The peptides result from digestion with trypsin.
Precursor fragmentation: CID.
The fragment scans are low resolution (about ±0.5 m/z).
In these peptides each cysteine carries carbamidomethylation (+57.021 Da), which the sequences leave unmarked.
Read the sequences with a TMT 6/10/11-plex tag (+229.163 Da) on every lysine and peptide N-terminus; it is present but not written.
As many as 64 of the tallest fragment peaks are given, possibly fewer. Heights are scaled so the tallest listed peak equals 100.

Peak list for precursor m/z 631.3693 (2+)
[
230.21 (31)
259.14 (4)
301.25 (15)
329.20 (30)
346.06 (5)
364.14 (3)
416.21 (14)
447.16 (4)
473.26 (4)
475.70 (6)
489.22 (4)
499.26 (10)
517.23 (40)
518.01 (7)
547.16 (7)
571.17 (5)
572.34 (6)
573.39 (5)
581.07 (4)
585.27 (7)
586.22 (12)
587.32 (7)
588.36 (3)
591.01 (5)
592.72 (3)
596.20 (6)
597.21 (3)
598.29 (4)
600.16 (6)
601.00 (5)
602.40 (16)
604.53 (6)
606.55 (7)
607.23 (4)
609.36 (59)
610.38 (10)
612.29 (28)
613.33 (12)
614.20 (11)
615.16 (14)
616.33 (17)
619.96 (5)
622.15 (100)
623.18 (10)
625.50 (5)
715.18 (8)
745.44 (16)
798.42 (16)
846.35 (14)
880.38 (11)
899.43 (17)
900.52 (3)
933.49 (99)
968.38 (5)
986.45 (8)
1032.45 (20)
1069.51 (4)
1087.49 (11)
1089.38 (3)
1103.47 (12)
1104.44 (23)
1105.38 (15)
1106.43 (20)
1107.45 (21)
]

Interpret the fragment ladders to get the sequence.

Precursor record: m/z 631.3693 | charge 2+ | neutral mass 1260.724 Da.

Reading from the C-terminal end, the y series starts at water plus a proton (19.018):
y(n) 745.44: +726.42 = a stretch of undetermined residues
y(n) 846.35: +100.91 = T
y(n) 933.49: +87.14 = S
Difference between MH+ and the last y ion: 328.24 = V with the terminal +229.16

The b ladder begins at 1.007 (a proton) and is read from the N-terminus:
b1 329.20: +328.19 = V with the terminal +229.16
b2 416.21: +87.01 = S
b3 517.23: +101.02 = T
b(n) 798.42: +281.19 = a stretch of undetermined residues
b(n) 899.43: +101.01 = T
b(n) 986.45: +87.02 = S
b(n) 1087.49: +101.04 = T
MH+ minus water minus the last b ion: 156.23 = R

The steps fix VST<gap 281.19>TSTR, where a mass stands for residues that they leave open.

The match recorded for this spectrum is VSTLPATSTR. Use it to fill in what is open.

281.19 = LPA (calculated 281.174)
The whole peptide comes to 1260.724 Da, against 1260.724 measured.

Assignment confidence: confident
Peak assignments: 301.25 [a1], 329.20 [b1], 346.06 [y3-NH3], 416.21 [b2], 447.16 [y4-NH3], 489.22 [a3], 499.26 [b3-H2O], 517.23 [b3], 602.40 [a4], 612.29 [b4-H2O], 613.33 [b4-H2O isotope], 615.16 [y6-NH3], 622.15 [precursor-H2O^2], 745.44 [y7], 798.42 [b6], 846.35 [y8], 899.43 [b7], 900.52 [b7 isotope], 933.49 [y9], 986.45 [b8], 1069.51 [b9-H2O], 1087.49 [b9]